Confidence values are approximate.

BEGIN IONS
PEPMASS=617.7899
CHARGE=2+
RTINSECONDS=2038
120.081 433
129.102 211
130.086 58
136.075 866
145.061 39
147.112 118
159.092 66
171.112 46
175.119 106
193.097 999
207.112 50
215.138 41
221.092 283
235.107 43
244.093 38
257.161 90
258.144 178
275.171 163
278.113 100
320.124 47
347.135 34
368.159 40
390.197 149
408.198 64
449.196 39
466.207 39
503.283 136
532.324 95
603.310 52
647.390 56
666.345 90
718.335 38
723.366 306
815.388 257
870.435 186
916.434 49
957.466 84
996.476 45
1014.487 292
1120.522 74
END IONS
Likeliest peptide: GYGSFGYLDQK, probability 99%
PTMs: none
Precursor mass error: -1.1 ppm
Intensity explained: 82%
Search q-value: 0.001
Measured neutral mass: 1233.565 Da
Peaks accounted for:
120.081: imm. F
129.102: y(1)-H2O
130.086: y(1)-NH3
136.075: imm. Y
145.061: internal GS
147.112: y(1)
193.097: a(2)
207.112: internal SF-CO
221.092: b(2)
235.107: internal SF
244.093: internal DQ
257.161: y(2)-H2O
258.144: y(2)-NH3
275.171: y(2)
278.113: b(3)
347.135: b(4)-H2O
368.159: internal FGY
390.197: y(3)
503.283: y(4)
666.345: y(5)
723.366: y(6)
870.435: y(7)
957.466: y(8)
996.476: y(9)-H2O
1014.487: y(9)

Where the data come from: Digestion protease: trypsin. Tandem mass spectra were obtained on Q Exactive HF by means of HCD fragmentation.